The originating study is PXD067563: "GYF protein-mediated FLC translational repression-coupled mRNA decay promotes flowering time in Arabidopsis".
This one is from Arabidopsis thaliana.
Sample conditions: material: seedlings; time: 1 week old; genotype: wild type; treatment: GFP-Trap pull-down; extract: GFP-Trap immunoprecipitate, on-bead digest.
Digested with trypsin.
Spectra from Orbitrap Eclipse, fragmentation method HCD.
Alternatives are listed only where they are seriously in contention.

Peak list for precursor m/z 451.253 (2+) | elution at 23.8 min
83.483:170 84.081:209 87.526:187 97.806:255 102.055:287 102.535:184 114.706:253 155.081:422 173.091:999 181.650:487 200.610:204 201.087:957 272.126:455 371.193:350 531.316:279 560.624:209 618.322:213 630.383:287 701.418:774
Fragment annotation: 84.081: immonium K-NH3, 102.055: immonium E, 173.091: a2, 201.087: b2, 272.126: b3, 371.193: b4, 531.316: y5, 630.383: y6, 701.418: y7
Proposed peptides: {"AEAVEAALK": "fairly high"}
Modified residues: none | Chemical formula: C39H68N10O14 | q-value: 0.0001 | Neutral mass: 900.491 Da | Order taken from the database: A1-E2, E5-K9